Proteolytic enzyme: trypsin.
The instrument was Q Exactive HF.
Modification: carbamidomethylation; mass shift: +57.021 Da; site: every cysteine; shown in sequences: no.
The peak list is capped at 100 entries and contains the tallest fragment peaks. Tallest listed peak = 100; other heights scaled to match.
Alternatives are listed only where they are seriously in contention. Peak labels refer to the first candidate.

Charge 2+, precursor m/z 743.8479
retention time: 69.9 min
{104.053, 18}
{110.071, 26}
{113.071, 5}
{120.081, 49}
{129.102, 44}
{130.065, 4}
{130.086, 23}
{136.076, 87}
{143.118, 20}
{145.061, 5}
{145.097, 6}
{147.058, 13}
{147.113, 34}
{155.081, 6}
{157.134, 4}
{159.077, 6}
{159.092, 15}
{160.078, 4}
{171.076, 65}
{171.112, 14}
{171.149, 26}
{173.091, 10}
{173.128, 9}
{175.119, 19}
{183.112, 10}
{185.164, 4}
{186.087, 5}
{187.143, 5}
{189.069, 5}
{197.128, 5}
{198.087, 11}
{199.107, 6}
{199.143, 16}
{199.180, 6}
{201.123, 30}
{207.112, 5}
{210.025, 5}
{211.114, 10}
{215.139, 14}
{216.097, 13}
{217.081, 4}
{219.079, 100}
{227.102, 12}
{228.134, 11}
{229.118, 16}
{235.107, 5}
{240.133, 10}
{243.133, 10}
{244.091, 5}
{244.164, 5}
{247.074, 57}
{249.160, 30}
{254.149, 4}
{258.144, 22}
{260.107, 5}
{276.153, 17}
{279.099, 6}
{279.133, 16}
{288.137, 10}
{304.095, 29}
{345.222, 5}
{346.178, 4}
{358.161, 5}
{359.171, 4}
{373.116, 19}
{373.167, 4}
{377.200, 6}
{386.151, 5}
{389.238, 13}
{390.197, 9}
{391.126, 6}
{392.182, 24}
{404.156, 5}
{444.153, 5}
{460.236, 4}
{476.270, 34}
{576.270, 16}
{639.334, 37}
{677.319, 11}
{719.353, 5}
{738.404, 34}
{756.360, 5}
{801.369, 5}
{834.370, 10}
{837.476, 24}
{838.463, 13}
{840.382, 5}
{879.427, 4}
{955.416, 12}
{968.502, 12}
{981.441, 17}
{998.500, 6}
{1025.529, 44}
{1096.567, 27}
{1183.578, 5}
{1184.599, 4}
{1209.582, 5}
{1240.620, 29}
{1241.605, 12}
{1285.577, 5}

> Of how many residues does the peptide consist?
Length: 14 residues.

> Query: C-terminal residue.
That is lysine (K).

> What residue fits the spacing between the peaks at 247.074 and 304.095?
Gap 57.021: glycine (G), residue mass 57.021.

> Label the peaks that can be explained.
147.113: y1 +K | 276.153: y2 +E | 389.238: y3 +I | 476.270: y4 +S | 639.334: y5 +Y | 738.404: y6 +V | 837.476: y7 +V | 968.502: y8 +M | 1025.529: y9 +G | 1096.567: y10 +A | 1240.620: y12 +GS | 247.074: b2 +DM | 304.095: b3 +G | 391.126: b4 +S | 129.102: y1-H2O | 130.086: y1-NH3 | 258.144: y2-H2O | 373.116: b4-H2O | 444.153: b5-H2O | 219.079: a2 | 145.061: internal-GS | 159.077: internal-SA | 171.149: internal-VV-CO | 173.128: internal-SI-CO | 183.112: internal-SI-H2O | 189.069: internal-MG | 198.087: internal-GSA-H2O | 199.143: internal-VV | 201.123: internal-SI | 215.139: internal-IE-CO | 216.097: internal-GSA | 243.133: internal-IE | 260.107: internal-AGM | 288.137: internal-GMV | 359.171: internal-AGMV | 104.053: imm. M | 136.076: imm. Y

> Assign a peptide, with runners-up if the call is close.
{"DMGSAGMVVYSIEK": "very strong"}

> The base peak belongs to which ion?
That's a2 at m/z 219.079, in other words the first 2 residues (DM), charge 1+, minus CO.

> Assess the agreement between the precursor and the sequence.
Calc. m/z 743.8495, error -2.1 ppm.

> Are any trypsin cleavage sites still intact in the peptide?
It has none.